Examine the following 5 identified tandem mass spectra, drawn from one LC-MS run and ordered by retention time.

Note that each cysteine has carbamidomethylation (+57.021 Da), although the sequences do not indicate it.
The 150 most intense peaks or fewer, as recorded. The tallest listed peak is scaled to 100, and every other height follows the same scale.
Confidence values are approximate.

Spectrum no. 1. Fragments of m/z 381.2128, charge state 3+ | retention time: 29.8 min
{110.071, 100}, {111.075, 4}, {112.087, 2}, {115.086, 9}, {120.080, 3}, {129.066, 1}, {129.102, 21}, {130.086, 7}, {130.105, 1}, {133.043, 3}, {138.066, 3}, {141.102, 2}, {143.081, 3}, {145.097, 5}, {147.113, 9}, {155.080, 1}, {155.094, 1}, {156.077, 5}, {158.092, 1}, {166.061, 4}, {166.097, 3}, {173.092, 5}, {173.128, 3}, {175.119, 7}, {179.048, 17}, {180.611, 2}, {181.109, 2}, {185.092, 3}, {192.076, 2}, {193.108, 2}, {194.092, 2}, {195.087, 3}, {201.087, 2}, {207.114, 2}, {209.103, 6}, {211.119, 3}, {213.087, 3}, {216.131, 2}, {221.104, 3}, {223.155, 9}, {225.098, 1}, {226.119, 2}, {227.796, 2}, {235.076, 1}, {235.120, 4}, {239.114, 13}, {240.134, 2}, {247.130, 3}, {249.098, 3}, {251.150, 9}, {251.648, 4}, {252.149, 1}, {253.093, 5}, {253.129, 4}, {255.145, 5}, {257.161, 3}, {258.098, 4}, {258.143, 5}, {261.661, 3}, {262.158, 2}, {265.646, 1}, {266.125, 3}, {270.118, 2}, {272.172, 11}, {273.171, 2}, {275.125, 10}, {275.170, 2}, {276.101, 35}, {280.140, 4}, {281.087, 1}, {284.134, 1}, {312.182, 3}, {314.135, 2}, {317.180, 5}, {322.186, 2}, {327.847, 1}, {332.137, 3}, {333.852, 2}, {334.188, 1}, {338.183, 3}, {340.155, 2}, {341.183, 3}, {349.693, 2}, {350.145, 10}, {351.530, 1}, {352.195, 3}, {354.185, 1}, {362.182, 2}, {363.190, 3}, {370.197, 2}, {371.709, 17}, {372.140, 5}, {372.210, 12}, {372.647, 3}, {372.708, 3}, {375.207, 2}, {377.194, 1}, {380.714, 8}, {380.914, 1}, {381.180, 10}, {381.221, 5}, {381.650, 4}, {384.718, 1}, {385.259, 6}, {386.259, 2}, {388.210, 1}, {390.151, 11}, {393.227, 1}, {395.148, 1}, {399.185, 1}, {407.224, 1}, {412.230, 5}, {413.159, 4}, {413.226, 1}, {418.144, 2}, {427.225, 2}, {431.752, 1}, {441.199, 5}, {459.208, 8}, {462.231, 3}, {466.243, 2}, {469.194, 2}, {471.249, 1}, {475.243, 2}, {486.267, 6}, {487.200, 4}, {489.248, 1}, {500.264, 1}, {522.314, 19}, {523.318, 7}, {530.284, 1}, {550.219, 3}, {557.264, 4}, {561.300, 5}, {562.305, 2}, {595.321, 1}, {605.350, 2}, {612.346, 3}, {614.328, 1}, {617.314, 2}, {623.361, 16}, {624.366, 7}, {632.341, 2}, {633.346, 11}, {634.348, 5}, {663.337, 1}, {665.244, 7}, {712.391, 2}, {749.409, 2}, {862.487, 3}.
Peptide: AAHLHSLHQK (confidence 99%)
From protein: Golgi-associated PDZ and coiled-coil motif-containing protein (Gopc, Q8BH60) | Location: 451-460 | Measured neutral mass: 1140.617 Da | Residues the ladder does not order: none
Annotation: 110.07 -> Imm-H, 111.08 -> Imm-H 13C, 115.09 -> a2, 129.10 -> y1-H2O, 130.09 -> y1-NH3, 130.11 -> y1-H2O 13C, 143.08 -> b2, 147.11 -> y1, 257.16 -> y2-H2O, 258.14 -> y2-NH3, 265.65 -> b5 2+, 275.17 -> y2, 280.14 -> b3, 322.19 -> int AHL, 333.85 -> y8 3+, 334.19 -> y8 3+ 13C, 338.18 -> int LHS, 375.21 -> y6 2+, 388.21 -> int HLH, 393.23 -> b4, 412.23 -> y3, 431.75 -> y7 2+, 466.24 -> int SLHQ, 475.24 -> int HLHS, 530.28 -> b5, 595.32 -> y5-NH3, 612.35 -> y5, 617.31 -> b6, 712.39 -> b7-H2O, 749.41 -> y6, 862.49 -> y7

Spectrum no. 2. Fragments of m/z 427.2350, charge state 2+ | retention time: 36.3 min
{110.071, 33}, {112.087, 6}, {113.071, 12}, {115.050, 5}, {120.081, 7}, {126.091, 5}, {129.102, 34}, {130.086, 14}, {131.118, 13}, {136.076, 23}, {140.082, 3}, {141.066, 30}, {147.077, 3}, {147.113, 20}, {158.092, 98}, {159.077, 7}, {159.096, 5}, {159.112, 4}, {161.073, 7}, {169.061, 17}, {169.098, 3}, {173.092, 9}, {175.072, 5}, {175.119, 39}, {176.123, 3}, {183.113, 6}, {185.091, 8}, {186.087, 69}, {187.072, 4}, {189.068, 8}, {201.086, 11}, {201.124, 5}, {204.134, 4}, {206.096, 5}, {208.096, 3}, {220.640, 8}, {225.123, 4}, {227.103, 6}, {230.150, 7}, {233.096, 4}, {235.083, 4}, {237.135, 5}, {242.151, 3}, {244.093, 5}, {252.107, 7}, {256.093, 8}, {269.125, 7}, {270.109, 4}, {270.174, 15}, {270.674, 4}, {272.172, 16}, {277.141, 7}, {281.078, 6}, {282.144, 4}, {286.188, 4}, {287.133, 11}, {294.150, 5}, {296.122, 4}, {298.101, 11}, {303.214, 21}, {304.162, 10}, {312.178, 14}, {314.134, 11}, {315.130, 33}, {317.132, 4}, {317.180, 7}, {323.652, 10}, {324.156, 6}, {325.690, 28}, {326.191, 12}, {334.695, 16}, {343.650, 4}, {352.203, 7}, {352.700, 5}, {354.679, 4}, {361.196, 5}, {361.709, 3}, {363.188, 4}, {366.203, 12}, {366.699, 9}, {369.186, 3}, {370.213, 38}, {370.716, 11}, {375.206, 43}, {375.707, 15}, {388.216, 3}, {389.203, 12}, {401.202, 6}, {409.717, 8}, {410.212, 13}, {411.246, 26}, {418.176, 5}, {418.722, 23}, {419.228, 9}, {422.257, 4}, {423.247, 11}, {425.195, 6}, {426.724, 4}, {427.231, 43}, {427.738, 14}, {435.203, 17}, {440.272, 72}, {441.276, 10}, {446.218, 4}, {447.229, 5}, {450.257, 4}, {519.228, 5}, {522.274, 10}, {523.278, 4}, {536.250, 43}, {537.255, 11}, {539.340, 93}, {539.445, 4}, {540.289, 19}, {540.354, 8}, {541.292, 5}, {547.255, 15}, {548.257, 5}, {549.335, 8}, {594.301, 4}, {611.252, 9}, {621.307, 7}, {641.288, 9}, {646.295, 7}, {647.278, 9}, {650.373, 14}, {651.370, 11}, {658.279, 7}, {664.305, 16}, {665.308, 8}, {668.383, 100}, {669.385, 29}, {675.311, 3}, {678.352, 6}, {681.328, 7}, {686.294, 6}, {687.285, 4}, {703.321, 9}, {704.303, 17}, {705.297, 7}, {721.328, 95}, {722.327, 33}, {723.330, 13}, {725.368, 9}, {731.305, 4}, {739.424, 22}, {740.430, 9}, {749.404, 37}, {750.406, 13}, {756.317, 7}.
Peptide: NAKEHVR (confidence 95%)
From protein: Zinc finger homeobox protein 4 (Zfhx4, Q9JJN2) | Location: 3416-3422 | Measured neutral mass: 852.455 Da | Residues the ladder does not order: H5-V6
Annotation: 110.07 -> Imm-H, 112.09 -> Imm-R-NH3, 158.09 -> a2, 159.10 -> a2 13C, 169.06 -> b2-NH3, 175.12 -> y1, 176.12 -> y1 13C, 186.09 -> b2, 286.19 -> a3, 325.69 -> y5-H2O 2+, 326.19 -> y5-H2O 2+ 13C, 334.70 -> y5 2+, 370.21 -> y6 2+, 370.72 -> y6 2+ 13C, 411.25 -> y3, 418.72 -> precursor-NH3 2+, 419.23 -> precursor-NH3 2+ 13C, 522.27 -> y4-H2O, 523.28 -> y4-H2O 13C, 540.29 -> y4, 541.29 -> y4 13C, 650.37 -> y5-H2O, 651.37 -> y5-H2O 13C, 668.38 -> y5, 669.39 -> y5 13C, 739.42 -> y6, 740.43 -> y6 13C
Another precursor seems to contribute: MGQTMER (2+), giving 189.07 -> b2, 304.16 -> y2, 418.18 -> b4, 435.20 -> y3, 536.25 -> y4, 664.31 -> y5, 721.33 -> y6

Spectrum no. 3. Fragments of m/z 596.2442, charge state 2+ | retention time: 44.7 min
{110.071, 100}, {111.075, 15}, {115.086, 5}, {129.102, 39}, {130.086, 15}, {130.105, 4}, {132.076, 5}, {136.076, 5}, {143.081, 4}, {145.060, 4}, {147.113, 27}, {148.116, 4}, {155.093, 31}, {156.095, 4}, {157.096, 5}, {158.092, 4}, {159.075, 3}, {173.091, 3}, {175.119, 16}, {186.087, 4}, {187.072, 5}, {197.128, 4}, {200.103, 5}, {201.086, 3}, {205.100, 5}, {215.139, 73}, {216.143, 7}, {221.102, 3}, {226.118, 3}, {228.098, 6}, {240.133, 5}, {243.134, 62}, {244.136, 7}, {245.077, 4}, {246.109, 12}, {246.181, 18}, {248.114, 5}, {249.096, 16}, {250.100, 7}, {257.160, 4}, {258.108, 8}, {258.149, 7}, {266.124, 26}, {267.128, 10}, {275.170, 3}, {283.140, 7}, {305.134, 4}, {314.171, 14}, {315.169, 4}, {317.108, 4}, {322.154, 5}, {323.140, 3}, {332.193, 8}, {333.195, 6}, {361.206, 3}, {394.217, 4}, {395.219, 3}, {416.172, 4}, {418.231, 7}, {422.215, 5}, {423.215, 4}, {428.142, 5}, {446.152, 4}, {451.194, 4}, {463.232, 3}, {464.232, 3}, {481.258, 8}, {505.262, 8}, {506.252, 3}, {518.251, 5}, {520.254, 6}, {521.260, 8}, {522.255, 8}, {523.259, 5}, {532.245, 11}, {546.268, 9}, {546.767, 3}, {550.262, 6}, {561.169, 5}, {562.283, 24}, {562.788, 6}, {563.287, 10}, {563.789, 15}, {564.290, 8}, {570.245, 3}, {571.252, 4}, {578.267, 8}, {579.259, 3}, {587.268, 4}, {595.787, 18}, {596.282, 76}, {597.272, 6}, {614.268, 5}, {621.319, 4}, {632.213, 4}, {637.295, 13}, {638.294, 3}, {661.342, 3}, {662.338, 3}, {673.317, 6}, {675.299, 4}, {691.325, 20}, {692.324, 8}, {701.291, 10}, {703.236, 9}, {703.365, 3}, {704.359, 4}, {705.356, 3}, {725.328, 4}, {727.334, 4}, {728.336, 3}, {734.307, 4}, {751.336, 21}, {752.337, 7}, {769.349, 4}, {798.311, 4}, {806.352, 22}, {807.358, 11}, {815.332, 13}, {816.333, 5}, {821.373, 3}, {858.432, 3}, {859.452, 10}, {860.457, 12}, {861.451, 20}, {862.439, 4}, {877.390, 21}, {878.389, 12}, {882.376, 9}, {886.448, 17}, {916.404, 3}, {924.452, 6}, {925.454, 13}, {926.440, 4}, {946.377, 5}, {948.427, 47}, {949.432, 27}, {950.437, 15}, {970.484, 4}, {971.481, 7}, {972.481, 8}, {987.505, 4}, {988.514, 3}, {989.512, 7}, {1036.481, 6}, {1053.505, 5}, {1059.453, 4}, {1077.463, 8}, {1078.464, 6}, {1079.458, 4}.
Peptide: SGTMNSYEM[+15.9949]R (confidence 90%)
From protein: Calpain-2 catalytic subunit (Capn2, O08529) | Location: 619-628 | Measured neutral mass: 1190.474 Da | Residues the ladder does not order: S1-G2
Annotation: 136.08 -> Imm-Y, 145.06 -> b2, 158.09 -> y1-NH3, 175.12 -> y1, 228.10 -> b3-H2O, 246.11 -> b3, 322.15 -> y2, 451.19 -> y3, 550.26 -> y4-CH4SO, 614.27 -> y4, 637.30 -> y5-CH4SO, 638.29 -> y5-CH4SO 13C, 701.29 -> y5, 751.34 -> y6-CH4SO, 752.34 -> y6-CH4SO 13C, 798.31 -> y6-NH3, 815.33 -> y6, 816.33 -> y6 13C, 882.38 -> y7-CH4SO, 946.38 -> y7

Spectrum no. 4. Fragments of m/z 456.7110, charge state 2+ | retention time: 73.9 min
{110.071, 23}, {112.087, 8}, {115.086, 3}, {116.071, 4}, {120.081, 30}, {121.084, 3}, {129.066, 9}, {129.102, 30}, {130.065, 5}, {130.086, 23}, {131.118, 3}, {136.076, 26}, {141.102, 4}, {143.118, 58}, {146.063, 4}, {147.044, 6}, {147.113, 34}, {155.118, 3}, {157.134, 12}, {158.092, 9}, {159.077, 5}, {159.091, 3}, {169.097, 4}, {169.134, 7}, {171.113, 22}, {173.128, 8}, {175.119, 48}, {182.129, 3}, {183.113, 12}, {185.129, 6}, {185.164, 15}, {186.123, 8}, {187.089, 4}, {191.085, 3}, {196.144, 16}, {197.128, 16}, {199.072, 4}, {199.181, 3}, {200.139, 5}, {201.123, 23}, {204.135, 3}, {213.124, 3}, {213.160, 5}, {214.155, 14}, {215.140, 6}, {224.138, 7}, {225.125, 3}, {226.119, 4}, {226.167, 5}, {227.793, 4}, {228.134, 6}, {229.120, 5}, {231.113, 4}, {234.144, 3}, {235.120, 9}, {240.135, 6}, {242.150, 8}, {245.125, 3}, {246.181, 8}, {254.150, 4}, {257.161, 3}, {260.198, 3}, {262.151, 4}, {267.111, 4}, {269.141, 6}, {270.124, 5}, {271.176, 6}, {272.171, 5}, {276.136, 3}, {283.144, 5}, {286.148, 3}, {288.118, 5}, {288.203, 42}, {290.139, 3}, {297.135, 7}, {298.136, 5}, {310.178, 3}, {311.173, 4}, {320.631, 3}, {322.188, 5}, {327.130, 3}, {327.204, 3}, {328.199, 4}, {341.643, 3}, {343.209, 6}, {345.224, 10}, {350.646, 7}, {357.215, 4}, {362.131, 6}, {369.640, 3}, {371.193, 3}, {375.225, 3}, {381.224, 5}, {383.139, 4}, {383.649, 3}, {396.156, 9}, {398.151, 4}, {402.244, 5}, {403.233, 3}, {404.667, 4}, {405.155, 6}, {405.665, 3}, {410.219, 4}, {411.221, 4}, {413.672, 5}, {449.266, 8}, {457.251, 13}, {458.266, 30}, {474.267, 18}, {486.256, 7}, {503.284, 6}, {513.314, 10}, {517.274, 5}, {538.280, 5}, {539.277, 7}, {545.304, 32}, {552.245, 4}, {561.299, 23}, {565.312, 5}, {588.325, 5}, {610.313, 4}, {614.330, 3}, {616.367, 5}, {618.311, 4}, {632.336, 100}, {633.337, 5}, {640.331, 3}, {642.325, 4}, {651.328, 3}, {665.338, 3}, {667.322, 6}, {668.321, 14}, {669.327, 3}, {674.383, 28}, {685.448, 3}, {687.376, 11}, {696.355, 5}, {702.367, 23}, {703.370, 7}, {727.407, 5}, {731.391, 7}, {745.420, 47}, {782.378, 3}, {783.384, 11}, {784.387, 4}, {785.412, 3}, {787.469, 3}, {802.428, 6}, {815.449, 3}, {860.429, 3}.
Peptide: EHEDGGLR (confidence 90%)
From protein: RNA exonuclease 1 homolog (Rexo1, Q7TT28) | Location: 315-322 | Measured neutral mass: 911.407 Da | Residues the ladder does not order: none
Annotation: 110.07 -> Imm-H, 112.09 -> Imm-R-NH3, 158.09 -> y1-NH3, 175.12 -> y1, 267.11 -> b2, 271.18 -> y2-NH3, 288.20 -> y2, 328.20 -> y3-NH3, 345.22 -> y3, 396.16 -> b3, 402.24 -> y4, 517.27 -> y5, 783.38 -> y7, 784.39 -> y7 13C

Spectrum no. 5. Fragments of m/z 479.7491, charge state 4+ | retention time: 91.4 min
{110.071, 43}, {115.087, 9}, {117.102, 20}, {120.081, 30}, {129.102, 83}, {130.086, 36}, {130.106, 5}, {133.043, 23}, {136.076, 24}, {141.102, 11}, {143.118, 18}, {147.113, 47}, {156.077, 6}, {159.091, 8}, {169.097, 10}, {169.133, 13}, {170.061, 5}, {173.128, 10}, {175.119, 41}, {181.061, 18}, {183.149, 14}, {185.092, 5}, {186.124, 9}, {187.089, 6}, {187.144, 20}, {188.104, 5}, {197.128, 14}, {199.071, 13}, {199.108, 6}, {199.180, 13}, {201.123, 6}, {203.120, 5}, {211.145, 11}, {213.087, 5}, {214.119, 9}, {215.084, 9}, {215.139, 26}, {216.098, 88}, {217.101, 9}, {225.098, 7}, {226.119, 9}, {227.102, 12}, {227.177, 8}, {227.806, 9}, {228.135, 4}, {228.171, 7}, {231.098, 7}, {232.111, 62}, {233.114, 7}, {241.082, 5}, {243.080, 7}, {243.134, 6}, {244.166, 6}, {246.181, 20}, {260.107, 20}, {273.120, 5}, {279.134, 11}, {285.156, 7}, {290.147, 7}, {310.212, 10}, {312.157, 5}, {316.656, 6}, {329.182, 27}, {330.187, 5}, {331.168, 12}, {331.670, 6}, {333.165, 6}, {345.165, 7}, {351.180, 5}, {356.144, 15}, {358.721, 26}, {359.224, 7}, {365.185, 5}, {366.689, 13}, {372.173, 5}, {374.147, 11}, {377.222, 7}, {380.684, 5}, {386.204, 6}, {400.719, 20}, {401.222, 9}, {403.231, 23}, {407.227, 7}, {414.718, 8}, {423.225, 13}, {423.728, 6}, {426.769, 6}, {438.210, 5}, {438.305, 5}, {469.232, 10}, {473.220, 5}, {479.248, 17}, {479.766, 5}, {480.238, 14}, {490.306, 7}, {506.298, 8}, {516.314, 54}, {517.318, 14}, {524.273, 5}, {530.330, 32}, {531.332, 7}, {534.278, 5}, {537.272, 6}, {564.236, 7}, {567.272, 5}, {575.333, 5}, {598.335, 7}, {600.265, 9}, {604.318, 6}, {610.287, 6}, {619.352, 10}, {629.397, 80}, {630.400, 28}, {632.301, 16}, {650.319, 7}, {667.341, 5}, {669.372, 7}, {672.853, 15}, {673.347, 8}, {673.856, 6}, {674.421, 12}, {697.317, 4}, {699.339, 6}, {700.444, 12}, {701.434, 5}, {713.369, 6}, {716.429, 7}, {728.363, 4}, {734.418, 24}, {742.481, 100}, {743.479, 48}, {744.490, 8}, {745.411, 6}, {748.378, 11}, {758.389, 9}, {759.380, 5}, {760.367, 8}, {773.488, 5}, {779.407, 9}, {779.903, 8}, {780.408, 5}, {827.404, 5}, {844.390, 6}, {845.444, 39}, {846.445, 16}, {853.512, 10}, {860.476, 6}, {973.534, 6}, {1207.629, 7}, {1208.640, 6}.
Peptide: VCVNVHSFKPEELMVK (confidence 99%)
From protein: Heat shock protein beta-8 (Hspb8, Q9JK92) | Location: 98-113 | Measured neutral mass: 1914.967 Da | Residues the ladder does not order: V1-C2, S7-F8, P10-E11
Annotation: 110.07 -> Imm-H, 120.08 -> Imm-F, 129.10 -> y1-H2O, 130.09 -> y1-NH3, 130.11 -> y1-H2O 13C, 133.04 -> Imm-C(cam), 147.11 -> y1, 228.17 -> y2-H2O, 232.11 -> a2, 233.11 -> a2 13C, 246.18 -> y2, 260.11 -> b2, 351.18 -> int NVH, 356.14 -> int PEE, 372.17 -> int EEL, 374.15 -> int CVN, 377.22 -> y3, 423.23 -> y7 2+, 423.73 -> y7 2+ 13C, 438.21 -> int NVHS, 469.23 -> int PEEL, 473.22 -> b4, 490.31 -> y4, 600.27 -> int PEELM, 604.32 -> y10 2+, 619.35 -> y5, 672.85 -> y11 2+, 699.34 -> int PEELMV, 779.41 -> y13 2+, 779.90 -> y13 2+ 13C, 780.41 -> y13 2+ 13C2, 845.44 -> y7, 846.45 -> y7 13C, 973.53 -> y8, 1207.63 -> y10, 1208.64 -> y10 13C

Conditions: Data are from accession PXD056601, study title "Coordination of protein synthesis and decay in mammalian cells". Source organism: Mus musculus. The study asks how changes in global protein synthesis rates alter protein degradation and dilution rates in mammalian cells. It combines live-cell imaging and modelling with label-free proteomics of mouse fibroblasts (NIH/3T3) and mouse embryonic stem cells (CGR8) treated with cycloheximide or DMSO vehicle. FASP digestion (TCEP reduction, iodoacetamide alkylation, trypsin/LysC), C18 StageTip desalting; nanoLC on 50 cm C18 column, 150 min gradient, Orbitrap Exploris 480, data-dependent HCD acquisition, label-free quantification. Protease: trypsin. How were the spectra acquired? On Orbitrap Exploris 480, using HCD.